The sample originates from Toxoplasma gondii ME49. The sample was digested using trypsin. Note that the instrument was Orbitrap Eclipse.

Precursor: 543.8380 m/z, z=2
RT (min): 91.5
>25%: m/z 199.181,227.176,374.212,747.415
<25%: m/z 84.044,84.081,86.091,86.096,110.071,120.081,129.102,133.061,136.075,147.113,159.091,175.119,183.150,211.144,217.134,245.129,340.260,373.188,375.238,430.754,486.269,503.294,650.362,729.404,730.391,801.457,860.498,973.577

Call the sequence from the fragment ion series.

From precursor m/z 543.8380 and charge 2+, the neutral mass comes to 1085.661 Da.

y fragments, read from the C-terminus, starting with one water and one proton (19.018):
y1 175.119: +156.101 = R
y3 375.238: +200.119 = a gap that fits L/I + S, or T + V (order open)
y(n) 503.294: +128.056 = a gap that fits Q, or A + G (order open)
y(n) 650.362: +147.068 = F
y(n) 747.415: +97.053 = P
y(n) 860.498: +113.083 = L/I
y(n) 973.577: +113.079 = L/I
Intact peptide (MH+) less the final y ion: 113.09 = L/I

With a proton (1.007) as the starting point, the b ladder from the N-terminus reads:
b2 227.176: +226.169 = perhaps L/I + L/I
b3 340.260: +113.084 = L/I

Partial sequence: LLLPF(128.056 Da)(200.119 Da)R. L = Leu or Ile.

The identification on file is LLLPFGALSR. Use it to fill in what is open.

GA weighs 128.059, for the gap of 128.056.
LS weighs 200.116, for the gap of 200.119.
Peptide mass: 1085.660 Da (calculated).

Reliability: high
Fragment assignments:
y1 175.119
y3 375.238
y5 503.294
y6 650.362
y7 747.415
y7 2+ 374.212
y8 860.498
y8 2+ 430.754
y9 973.577
b2 227.176
b3 340.260
y5-NH3 486.269
y7-H2O 729.404
y7-NH3 730.391
a2 199.181
LP-CO internal 183.150
LP internal 211.144
PF-CO internal 217.134
PF internal 245.129
PFGA internal 373.188
L/I immonium 86.096
F immonium 120.081